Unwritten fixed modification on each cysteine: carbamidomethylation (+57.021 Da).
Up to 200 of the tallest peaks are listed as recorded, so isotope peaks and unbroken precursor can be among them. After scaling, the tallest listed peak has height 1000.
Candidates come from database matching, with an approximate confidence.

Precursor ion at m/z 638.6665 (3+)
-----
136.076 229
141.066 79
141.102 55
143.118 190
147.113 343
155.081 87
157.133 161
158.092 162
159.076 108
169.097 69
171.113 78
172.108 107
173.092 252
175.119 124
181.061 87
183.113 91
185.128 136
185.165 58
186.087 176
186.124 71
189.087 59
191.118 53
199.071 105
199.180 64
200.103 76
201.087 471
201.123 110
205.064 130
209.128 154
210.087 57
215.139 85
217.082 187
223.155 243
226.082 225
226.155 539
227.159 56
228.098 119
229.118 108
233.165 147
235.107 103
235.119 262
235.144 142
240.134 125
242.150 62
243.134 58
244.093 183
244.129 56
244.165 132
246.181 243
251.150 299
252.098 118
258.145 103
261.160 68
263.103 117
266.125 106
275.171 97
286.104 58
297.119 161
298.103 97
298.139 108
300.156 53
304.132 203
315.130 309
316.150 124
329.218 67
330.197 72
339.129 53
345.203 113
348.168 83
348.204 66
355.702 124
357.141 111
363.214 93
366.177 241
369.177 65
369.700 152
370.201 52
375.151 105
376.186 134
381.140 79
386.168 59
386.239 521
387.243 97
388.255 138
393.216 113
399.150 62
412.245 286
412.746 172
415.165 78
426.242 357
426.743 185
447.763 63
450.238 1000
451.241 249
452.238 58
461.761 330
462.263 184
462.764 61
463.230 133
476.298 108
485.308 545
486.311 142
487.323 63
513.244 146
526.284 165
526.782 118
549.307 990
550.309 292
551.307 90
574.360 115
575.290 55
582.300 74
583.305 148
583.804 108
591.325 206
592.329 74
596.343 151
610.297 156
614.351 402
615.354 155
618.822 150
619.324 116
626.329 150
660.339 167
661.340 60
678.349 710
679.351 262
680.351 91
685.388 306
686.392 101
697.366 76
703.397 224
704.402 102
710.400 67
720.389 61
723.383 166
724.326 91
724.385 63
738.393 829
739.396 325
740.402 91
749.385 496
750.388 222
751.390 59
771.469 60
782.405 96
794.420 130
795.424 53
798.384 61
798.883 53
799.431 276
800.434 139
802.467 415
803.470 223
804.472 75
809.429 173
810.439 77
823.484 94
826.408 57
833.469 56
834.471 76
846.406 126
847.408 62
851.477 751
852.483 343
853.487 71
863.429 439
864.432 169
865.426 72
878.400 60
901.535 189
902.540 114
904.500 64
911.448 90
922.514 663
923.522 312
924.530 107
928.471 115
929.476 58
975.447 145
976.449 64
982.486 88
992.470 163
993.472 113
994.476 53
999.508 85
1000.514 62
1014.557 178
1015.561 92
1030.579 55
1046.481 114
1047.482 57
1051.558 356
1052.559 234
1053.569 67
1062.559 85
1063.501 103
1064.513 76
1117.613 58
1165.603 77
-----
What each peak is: 147.113: y1; 246.181: y2; 393.216: y3; 450.238: y4; 549.307: y5; 678.349: y6; 749.385: y7; 863.429: y8; 992.470: y9; 1063.501: y10; 226.155: b2; 363.214: b3; 476.298: b4; 591.325: b5; 738.393: b6; 369.700: b6++; 851.477: b7; 426.242: b7++; 922.514: b8; 461.761: b8++; 1051.558: b9; 526.284: b9++; 1165.603: b10; 583.305: b10++; 618.822: b11++; 329.218: y3-CH4SO; 376.186: y3-NH3; 386.239: y4-CH4SO; 485.308: y5-CH4SO; 614.351: y6-CH4SO; 660.339: y6-H2O; 685.388: y7-CH4SO; 799.431: y8-CH4SO; 846.406: y8-NH3; 928.471: y9-CH4SO; 975.447: y9-NH3; 999.508: y10-CH4SO; 1046.481: y10-NH3; 209.128: b2-NH3; 345.203: b3-H2O; 720.389: b6-H2O; 833.469: b7-H2O; 904.500: b8-H2O; 710.400: a6; 823.484: a7; 157.133: int(LA-CO); 158.092: int(NA-CO); 173.092: int(AQ(deam)-CO); 185.128: int(LA); 186.087: int(NA); 201.087: int(AQ(deam)); 201.123: int(ID-CO); 205.064: int(GM(ox)); 223.155: int(HI-CO); 229.118: int(ID); 233.165: int(FL-CO); 235.107: int(DF-CO); 235.119: int(PH); 244.093: int(Q(deam)N); 251.150: int(HI); 261.160: int(FL); 263.103: int(DF); 300.156: int(AEV); 304.132: int(VGM(ox)); 315.130: int(AQ(deam)N); 348.204: int(PHI); 366.177: int(HID); 386.168: int(AQ(deam)NA); 463.230: int(PHID); 513.244: int(HIDF); 610.297: int(PHIDF); 723.383: int(PHIDFL); 227.159: b2 M+1; 370.201: b6++ M+1; 387.243: y4-CH4SO M+1; 426.743: b7++ M+1; 451.241: y4 M+1; 462.263: b8++ M+1; 462.764: b8++ M+2; 486.311: y5-CH4SO M+1; 526.782: b9++ M+1; 550.309: y5 M+1; 583.804: b10++ M+1; 592.329: b5 M+1; 615.354: y6-CH4SO M+1; 619.324: b11++ M+1; 661.340: y6-H2O M+1; 679.351: y6 M+1; 680.351: y6 M+2; 686.392: y7-CH4SO M+1; 724.385: int(PHIDFL) M+1; 739.396: b6 M+1; 740.402: b6 M+2; 750.388: y7 M+1; 751.390: y7 M+2; 800.434: y8-CH4SO M+1; 847.408: y8-NH3 M+1; 852.483: b7 M+1; 853.487: b7 M+2; 864.432: y8 M+1; 923.522: b8 M+1; 924.530: b8 M+2; 929.476: y9-CH4SO M+1; 976.449: y9-NH3 M+1; 993.472: y9 M+1; 994.476: y9 M+2; 1000.514: y10-CH4SO M+1; 1047.482: y10-NH3 M+1; 1052.559: b9 M+1; 1053.569: b9 M+2; 1064.513: y10 M+1
ID: KPHIDFLAQ(deam)NAEVGM(ox)VK, 0.99
Modified residues: deamidation on Q9 and oxidation on M15 | Elemental formula: C85H136N22O26S | Theoretical neutral mass: 1912.9717 Da | Error: +3.1 ppm | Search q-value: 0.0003 | Species: Acetivibrio thermocellus | Precursor neutral mass: 1912.978 Da

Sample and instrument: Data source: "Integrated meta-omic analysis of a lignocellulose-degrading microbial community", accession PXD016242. The sample: organism: SEM1b microbial consortium (Ruminiclostridium thermocellum, Coprothermobacter proteolyticus, Methanothermobacter thermautotrophicus and others); material: cells from culture; medium: spruce cellulose medium; time: 23 h. Digest: trypsin. Instrument = Q Exactive; fragmentation = HCD.